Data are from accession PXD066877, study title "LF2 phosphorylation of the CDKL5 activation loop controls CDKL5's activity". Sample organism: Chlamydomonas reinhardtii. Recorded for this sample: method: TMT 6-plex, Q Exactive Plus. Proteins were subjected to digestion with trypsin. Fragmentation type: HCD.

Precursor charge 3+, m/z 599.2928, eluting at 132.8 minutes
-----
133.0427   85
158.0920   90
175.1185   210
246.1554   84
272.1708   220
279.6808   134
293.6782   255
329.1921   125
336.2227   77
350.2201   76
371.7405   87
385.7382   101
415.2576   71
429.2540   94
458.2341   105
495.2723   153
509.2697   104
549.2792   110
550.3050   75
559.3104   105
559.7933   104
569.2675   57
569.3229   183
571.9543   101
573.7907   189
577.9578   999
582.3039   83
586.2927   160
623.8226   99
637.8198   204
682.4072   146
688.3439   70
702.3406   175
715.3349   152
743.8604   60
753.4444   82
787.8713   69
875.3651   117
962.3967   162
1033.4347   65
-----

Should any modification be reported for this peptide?
Yes: a TMT 6/10/11-plex tag on the N-terminus, carbamidomethylation on C7 and oxidation on M11.

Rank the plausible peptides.
1) [+229.1629]-RAELASC[+57.0215]EQEM[+15.9949]AR (confidence 0.99)

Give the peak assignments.
immonium C(cam) (133.0427), y1-NH3 (158.0920), y1 (175.1185), y2 (246.1554), b3 2+ (293.6782), y3-CH4SO (329.1921), b4 2+ (350.2201), b5 2+ (385.7382), b6 2+ (429.2540), y4-CH4SO (458.2341), b7 2+ (509.2697), b3-NH3 (569.3229), b8 2+ (573.7907), precursor-CH4SO 3+ (577.9578), y5-CH4SO (586.2927), b9 2+ (637.8198), b4-NH3 (682.4072), b10 2+ (702.3406), y6-CH4SO (715.3349), b5-NH3 (753.4444), y7-CH4SO (875.3651), y8-CH4SO (962.3967), y9-CH4SO (1033.4347)

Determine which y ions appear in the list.
y1 and y2.

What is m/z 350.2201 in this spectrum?
At m/z 350.2201 the ion is b4 2+, which denotes the first 4 residues (RAEL), charge 2+.

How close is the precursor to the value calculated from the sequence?
The calculated m/z is 599.2925, so the error is +0.6 ppm.

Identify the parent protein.
Cilia- and flagella-associated protein 70 (CFAP70, A8ITV9), residues 678 to 690 (shared; other genes: 1).